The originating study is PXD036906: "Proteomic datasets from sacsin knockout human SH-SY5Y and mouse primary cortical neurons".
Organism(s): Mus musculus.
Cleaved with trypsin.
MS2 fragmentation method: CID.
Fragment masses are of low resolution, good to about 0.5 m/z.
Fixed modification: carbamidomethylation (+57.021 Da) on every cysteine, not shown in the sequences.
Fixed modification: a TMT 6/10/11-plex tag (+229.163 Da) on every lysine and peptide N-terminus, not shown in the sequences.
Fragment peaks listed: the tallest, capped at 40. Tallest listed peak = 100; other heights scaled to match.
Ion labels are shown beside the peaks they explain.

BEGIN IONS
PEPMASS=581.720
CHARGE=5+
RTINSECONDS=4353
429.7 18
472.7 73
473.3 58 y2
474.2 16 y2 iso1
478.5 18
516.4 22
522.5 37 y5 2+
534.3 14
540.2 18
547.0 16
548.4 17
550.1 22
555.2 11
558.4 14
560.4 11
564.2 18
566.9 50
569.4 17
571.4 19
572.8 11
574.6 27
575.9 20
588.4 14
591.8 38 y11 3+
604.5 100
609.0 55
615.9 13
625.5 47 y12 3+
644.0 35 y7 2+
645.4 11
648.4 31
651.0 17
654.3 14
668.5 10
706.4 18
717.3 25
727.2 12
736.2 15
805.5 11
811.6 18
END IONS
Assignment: DAMLENQTPELFQDVNKPK
Certainty: 0.99
Modifications: only the fixed ones | Molecular formula: C120[13C]12H213N28[15N]3O39S | Theoretical neutral mass: 2903.5671 Da | Explained intensity: 23% | Source protein: Fatty acid synthase (Fasn, P19096) | Position in protein: 1970-1988 | Order taken from the database: D1-Q7, P9-F12, Q13-D14, V15-K17, P18-K19